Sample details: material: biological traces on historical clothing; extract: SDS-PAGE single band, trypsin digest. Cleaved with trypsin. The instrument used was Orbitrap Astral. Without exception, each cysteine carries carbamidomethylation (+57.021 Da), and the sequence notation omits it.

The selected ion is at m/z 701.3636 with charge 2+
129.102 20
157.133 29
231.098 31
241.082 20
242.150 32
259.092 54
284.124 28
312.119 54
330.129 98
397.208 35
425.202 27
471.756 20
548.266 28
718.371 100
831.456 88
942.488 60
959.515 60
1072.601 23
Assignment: EEAIQLGLNEASK (prob. 0.99)
Modified residues: none
Molecular formula: C59H100N16O23
Calculated monoisotopic mass: 1400.7147 Da
Matched intensity: 86%
Backbone bonds with an ion: 6 of 12
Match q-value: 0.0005
Neutral mass: 1400.713 Da
Ions assigned:
- 718.371: y7+
- 330.129: b3+
- 831.456: y8+
- 942.488: y9-NH3+
- 959.515: y9+
- 312.119: b3-H2O+
- 259.092: b2+
- 242.150: int IQ
- 231.098: a2+
- 548.266: y5+
- 425.202: b4-H2O+
- 1072.601: y10+
- 241.082: b2-H2O+
- 129.102: y1-H2O+